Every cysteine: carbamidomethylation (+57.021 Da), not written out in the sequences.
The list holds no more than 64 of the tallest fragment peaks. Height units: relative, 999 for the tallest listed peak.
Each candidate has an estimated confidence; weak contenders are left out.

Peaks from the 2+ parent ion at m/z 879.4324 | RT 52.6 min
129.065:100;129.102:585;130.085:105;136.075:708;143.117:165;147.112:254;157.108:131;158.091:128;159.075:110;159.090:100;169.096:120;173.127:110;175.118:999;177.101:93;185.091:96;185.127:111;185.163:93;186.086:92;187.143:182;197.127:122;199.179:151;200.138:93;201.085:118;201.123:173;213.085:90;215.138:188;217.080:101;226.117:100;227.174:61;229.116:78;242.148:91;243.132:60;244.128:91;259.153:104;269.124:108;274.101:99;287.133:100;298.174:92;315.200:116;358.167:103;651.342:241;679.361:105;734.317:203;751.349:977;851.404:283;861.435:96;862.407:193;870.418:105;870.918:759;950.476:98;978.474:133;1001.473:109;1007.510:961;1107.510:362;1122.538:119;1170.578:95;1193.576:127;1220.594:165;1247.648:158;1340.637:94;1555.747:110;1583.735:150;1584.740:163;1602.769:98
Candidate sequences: {"RFNFADGAVELYAER": 0.99}
Modified residues: none
Monoisotopic mass: 1756.8533 Da
Share of listed intensity explained: 62%
Cleavages seen: 9 of 14
Observed mass: 1756.850 Da
Residues the ladder does not order: R1-N3, A8-V9, Y12-E14
Peak annotations:
175.118	y1
751.349	b6
1007.510	y9
870.918	precursor-17^2+
136.075	imm(Y)
1107.510	b10
651.342	y5
734.317	b6-17
215.138	EL-28 internal
201.123	VE-28 internal
1220.594	b11
1584.740	y14-17
1583.735	b14
978.474	b9
157.108	y1-18
158.091	y1-17
1193.576	y11
1122.538	y10
201.085	AE internal
1555.747	a14
870.418	precursor-18^2+
358.167	y3-17
287.133	y2-17
129.065	GA internal
950.476	y8
861.435	y7-18
1340.637	y12
229.116	VE internal
243.132	EL internal

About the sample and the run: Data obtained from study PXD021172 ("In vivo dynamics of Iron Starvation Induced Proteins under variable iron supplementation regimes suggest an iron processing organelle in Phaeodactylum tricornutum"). Species of origin: Phaeodactylum tricornutum. The sample: material: cells. The proteins had been digested by trypsin. The mass spectrometer was Q Exactive Plus.